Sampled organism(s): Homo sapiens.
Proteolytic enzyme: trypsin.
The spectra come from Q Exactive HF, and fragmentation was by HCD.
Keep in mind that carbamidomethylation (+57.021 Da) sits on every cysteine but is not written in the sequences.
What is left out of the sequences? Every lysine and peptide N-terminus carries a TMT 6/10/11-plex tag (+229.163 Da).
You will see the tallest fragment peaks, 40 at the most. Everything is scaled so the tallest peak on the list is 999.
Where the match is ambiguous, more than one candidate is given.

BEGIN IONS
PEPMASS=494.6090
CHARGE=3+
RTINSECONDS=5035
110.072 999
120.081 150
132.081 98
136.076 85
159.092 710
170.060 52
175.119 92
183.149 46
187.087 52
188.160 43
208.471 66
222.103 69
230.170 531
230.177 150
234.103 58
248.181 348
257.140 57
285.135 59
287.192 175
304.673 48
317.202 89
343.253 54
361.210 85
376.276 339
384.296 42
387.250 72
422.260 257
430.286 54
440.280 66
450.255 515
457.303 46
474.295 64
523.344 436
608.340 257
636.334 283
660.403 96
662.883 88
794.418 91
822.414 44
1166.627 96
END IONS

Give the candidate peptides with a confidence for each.
GYWWHFK (confidence 0.99)

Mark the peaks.
110.072 [immonium H]; 159.092 [immonium W]; 230.170 [intact tag]; 450.255 [b2]; 523.344 [y2]; 376.276 [y1]; 636.334 [b3]; 422.260 [a2]; 608.340 [a3]; 287.192 [b1]; 120.081 [immonium F]; 660.403 [y3]; 794.418 [a4]; 136.076 [immonium Y]; 285.135 [internal HF]; 257.140 [internal HF-CO]; 822.414 [b4]

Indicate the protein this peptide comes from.
Mediator of RNA polymerase II transcription subunit 6 (MED6, O75586), residues 144 to 150.

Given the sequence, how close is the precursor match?
m/z calculated: 494.6080. Resulting error: +2.0 ppm.

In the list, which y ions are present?
y1, y2 and y3.

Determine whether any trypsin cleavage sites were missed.
None present.